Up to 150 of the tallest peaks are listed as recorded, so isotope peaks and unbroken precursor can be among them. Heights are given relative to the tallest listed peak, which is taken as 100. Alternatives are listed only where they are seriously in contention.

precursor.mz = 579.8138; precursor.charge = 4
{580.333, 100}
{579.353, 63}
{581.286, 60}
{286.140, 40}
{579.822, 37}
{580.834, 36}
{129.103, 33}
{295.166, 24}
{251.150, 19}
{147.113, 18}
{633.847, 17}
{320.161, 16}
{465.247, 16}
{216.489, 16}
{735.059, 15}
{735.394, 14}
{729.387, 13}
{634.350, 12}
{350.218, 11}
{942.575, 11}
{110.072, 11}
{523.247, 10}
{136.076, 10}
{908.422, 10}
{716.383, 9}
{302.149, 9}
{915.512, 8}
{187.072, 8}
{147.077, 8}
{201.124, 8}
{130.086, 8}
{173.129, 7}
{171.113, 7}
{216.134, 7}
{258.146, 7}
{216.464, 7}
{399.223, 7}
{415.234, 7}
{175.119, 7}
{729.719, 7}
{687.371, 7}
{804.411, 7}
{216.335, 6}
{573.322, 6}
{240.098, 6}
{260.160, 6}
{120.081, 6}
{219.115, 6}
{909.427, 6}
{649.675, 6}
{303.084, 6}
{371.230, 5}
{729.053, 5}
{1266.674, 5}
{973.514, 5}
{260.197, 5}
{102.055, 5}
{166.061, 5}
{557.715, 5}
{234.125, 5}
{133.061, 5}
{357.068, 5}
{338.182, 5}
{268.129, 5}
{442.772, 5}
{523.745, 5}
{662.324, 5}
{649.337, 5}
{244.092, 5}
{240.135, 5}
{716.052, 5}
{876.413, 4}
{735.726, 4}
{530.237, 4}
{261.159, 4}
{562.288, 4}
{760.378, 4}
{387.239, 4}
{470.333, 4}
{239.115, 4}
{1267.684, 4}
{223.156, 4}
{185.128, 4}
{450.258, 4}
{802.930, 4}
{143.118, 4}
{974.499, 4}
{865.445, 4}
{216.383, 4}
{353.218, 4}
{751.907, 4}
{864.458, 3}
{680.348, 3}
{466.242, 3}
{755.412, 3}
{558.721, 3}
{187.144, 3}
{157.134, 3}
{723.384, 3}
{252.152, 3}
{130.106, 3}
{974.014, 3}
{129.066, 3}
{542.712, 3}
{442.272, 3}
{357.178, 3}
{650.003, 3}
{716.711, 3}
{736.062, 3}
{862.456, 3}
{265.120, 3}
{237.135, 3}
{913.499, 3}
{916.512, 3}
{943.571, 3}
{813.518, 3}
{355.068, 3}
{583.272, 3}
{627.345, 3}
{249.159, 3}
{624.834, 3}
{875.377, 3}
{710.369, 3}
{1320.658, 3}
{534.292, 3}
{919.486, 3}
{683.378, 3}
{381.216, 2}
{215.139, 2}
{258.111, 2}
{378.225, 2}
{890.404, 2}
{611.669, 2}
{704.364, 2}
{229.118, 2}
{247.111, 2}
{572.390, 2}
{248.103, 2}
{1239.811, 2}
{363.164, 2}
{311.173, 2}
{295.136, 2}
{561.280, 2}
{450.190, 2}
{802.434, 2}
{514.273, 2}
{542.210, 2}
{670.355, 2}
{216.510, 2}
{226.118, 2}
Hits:
1. IGSLDNITHVPGGGN[Deamidated]KKIETHK (0.80)
Peak labels: 102.055 [immonium E], 110.072 [immonium H], 129.103 [y(1)-H2O], 130.086 [y(1)-NH3], 130.106 [y(1)-H2O 13C], 143.118 [a(2)], 147.113 [y(1)], 171.113 [b(2)], 240.135 [b(3)-H2O], 258.146 [b(3)], 353.218 [b(4)-H2O], 371.230 [b(4)], 378.225 [y(6)²⁺], 442.272 [y(7)²⁺], 514.273 [y(4)], 583.272 [b(6)-NH3], 624.834 [y(12)-H2O²⁺], 627.345 [y(5)], 633.847 [y(12)²⁺], 634.350 [y(12)²⁺ 13C], 649.337 [y(18)³⁺], 649.675 [y(18)³⁺ 13C], 683.378 [y(13)²⁺], 716.052 [y(20)³⁺], 716.383 [y(20)³⁺ 13C], 716.711 [y(20)³⁺ 13C2], 735.059 [y(21)³⁺], 735.394 [y(21)³⁺ 13C], 735.726 [y(21)³⁺ 13C2], 736.062 [y(21)³⁺ 13C3], 751.907 [y(14)²⁺], 802.434 [y(15)²⁺], 802.930 [y(15)²⁺ 13C], 973.514 [y(18)²⁺], 974.014 [y(18)²⁺ 13C], 1266.674 [y(12)], 1267.684 [y(12) 13C]

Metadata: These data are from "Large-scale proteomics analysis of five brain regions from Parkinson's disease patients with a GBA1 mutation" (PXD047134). The sample comes from Homo sapiens. Sample details: material: brain tissue; clinical group: idiopathic Parkinson's disease. The digestion used trypsin. Instrument: Q Exactive HF, HCD.